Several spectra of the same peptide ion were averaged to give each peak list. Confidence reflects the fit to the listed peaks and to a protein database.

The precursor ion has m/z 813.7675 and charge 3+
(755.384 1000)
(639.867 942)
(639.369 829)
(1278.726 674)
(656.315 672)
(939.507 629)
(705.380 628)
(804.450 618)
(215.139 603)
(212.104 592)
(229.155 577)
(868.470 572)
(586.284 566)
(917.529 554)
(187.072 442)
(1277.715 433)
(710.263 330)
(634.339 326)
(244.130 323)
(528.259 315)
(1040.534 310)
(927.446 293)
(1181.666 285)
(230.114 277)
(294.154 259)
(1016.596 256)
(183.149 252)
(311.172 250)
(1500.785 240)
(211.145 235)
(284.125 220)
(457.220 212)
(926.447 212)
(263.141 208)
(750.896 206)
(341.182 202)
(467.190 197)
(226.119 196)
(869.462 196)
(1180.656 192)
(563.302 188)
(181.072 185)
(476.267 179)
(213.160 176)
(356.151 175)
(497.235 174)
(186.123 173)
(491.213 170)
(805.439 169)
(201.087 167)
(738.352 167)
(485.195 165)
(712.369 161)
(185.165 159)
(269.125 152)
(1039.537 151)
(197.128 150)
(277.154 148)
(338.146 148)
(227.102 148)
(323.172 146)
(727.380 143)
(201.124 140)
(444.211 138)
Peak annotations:
y4: 476.267
y5: 563.302
y6: 634.339
y7: 705.380
y8: 804.450
y9: 917.529
y10: 1016.596
y15: 1500.785
y15 2+: 750.896
b1: 181.072
b2: 294.154
b3: 457.220
b4: 528.259
b5: 656.315
b6: 755.384
b7: 868.470
b8: 939.507
b6-NH3: 738.352
a6: 727.380
internal AAS-H2O: 212.104
internal AAS: 230.114
internal PNG: 269.125
internal PNGS: 356.151
internal PNGSE: 485.195
b7 13C: 869.462
Candidate sequences: {"[+43.0058]-HIYAQVIAPNGSEVLVAASTVEK": "almost certain, 99%"}
Molecular formula: C108H175N29O35; Matched intensity: 44%; Bonds covered: 15 of 22; Source protein: Large ribosomal subunit protein uL18 (rplR, P0C018); Species: Escherichia coli; Order not shown by the fragments: P9-E13, T20-K23

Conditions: The sample was sourced from Escherichia coli. Method used for fragmentation: HCD.